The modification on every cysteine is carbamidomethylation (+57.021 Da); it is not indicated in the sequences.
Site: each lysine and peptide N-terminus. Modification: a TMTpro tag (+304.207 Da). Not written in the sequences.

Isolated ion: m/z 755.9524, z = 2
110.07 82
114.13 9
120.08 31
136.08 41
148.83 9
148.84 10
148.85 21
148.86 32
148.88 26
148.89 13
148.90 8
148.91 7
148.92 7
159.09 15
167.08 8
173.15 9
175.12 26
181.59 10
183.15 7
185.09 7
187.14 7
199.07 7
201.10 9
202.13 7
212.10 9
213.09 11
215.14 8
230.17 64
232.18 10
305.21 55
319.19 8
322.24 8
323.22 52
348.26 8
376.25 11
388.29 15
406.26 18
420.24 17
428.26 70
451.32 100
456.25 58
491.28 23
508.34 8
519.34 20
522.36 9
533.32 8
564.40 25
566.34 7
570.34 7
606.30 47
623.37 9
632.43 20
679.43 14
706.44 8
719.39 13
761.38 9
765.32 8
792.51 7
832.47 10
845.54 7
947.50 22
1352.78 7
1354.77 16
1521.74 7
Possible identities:
1) ADDILDLK - 0.99
Mods: only the fixed ones | Elemental formula: C55[13C]14H117N11[15N]4O21 | Theoretical neutral mass: 1509.8900 Da | Precursor mass error: +0.2 ppm | Intensity explained: 27% | Cleavages seen: 7 of 7 | Protein's organism: Mus musculus | Residues whose order the peaks leave open: none
Peak annotations: 451.32 [y1] | 305.21 [tag ion] | 606.30 [b3] | 564.40 [y2] | 491.28 [b2] | 947.50 [b6] | 679.43 [y3] | 719.39 [b4] | 376.25 [b1] | 832.47 [b5] | 348.26 [a1] | 792.51 [y4]

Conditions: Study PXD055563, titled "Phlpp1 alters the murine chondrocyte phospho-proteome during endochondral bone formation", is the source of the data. The specimen is from Mus musculus. The study asks whether the phosphatases Phlpp1 and Phlpp2 regulate endochondral ossification and how their loss changes chondrocyte signaling. Chondrocytes from wild type, Phlpp1-/-, Phlpp2-/- and Phlpp1/2 double knockout mice were profiled by TMTpro-multiplexed total and phospho-proteomics, alongside transcriptomics. Experimental condition: material: chondrocytes; extract: total protein (unenriched); fraction: 11. Digestion enzyme: trypsin. Acquisition was done on Orbitrap Fusion Lumos.